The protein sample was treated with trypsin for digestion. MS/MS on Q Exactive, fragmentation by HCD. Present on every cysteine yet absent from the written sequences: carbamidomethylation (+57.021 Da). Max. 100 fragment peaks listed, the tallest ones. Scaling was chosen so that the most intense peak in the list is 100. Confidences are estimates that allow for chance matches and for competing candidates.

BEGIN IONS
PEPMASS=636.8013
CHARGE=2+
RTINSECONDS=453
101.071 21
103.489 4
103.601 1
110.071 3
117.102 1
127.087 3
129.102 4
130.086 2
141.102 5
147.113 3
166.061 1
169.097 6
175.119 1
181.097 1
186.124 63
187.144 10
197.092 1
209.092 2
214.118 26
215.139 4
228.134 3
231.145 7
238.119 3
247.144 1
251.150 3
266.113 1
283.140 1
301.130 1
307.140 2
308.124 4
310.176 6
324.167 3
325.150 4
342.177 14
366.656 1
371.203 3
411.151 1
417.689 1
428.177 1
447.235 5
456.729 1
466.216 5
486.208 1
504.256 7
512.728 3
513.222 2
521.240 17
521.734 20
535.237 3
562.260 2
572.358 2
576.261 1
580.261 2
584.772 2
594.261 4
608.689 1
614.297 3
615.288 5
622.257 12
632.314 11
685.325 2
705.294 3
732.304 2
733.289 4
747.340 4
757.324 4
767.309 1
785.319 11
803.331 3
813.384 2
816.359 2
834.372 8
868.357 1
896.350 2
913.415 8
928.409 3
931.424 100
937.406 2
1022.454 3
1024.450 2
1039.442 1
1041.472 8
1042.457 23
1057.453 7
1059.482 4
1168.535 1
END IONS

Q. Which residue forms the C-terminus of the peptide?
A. K = lysine.

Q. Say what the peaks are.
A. 101.071: immonium Q | 110.071: immonium H | 129.102: y1-H2O+ | 130.086: y1-NH3+ | 147.113: y1+ | 186.124: a2+ | 197.092: b2-NH3+ | 214.118: b2+ | 228.134: int. VQ | 301.130: int. HY | 310.176: y2+ | 324.167: b3-H2O+ | 325.150: b3-NH3+ | 342.177: b3+ | 417.689: y7++ | 428.177: int. QPSD | 447.235: y3+ | 466.216: y8++ | 486.208: int. QGHY | 504.256: y4+ | 521.240: y9-H2O++ | 521.734: y9-NH3++ | 615.288: y5-NH3+ | 622.257: int. PSDQGH | 632.314: y5+ | 747.340: y6+ | 816.359: y7-H2O+ | 834.372: y7+ | 913.415: y8-H2O+ | 931.424: y8+ | 1041.472: y9-H2O+ | 1042.457: y9-NH3+ | 1059.482: y9+

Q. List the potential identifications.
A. NVQPSDQGHYK (near certain, 99%)

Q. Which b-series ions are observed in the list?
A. b2 and b3.

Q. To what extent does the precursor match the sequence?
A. The calculated m/z is 636.8020, so the error is -1.1 ppm.

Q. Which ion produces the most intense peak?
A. m/z 931.424 is labelled y8+, which refers to the last 8 residues (PSDQGHYK), charge 1+.